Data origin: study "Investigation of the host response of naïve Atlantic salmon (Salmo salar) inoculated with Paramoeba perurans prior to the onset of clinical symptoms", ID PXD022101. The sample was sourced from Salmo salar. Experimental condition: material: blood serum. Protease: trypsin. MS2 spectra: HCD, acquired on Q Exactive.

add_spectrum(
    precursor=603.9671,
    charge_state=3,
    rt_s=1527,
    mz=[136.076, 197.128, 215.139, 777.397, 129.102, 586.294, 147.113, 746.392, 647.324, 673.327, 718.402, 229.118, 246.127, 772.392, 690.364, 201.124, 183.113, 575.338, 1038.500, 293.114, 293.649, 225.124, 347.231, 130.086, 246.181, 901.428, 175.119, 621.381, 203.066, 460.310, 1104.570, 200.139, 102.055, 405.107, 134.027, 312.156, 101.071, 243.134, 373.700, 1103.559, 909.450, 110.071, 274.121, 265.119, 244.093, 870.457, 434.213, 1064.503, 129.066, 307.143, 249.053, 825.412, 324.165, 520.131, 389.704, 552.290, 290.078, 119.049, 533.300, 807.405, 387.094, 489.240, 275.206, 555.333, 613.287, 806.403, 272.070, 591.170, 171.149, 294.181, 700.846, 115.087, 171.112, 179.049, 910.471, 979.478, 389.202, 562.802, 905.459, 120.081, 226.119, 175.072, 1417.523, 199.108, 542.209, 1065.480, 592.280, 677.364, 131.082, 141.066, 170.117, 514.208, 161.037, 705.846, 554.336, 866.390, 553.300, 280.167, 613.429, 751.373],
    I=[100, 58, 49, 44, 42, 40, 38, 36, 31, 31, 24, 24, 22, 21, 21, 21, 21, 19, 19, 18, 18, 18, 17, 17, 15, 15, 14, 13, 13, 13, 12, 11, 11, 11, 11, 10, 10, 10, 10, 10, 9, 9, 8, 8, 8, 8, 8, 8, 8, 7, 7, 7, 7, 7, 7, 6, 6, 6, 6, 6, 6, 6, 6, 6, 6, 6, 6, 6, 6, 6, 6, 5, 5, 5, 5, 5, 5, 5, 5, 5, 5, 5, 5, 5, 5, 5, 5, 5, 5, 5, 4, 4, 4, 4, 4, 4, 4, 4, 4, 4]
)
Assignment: RYNVNVYEVSPQGER
Estimated confidence: confident, 99%
Not ruled out: none close
Mods: none | Elemental formula: C78H120N24O26 | Calculated mass: 1808.8806 Da | Error: -0.6 ppm | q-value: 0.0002 | Neutral mass: 1808.879 Da
Ions assigned:
immonium Q	101.071
immonium E	102.055
immonium Y	136.076
y1	175.119
y5^2	293.649
b5^2	324.165
b6^2	373.700
b3	434.213
y4	489.240
y5	586.294
b5	647.324
y6	673.327
a6	718.402
b6	746.392
y7	772.392
y8	901.428
b7	909.450
b8	1038.500
y9	1064.503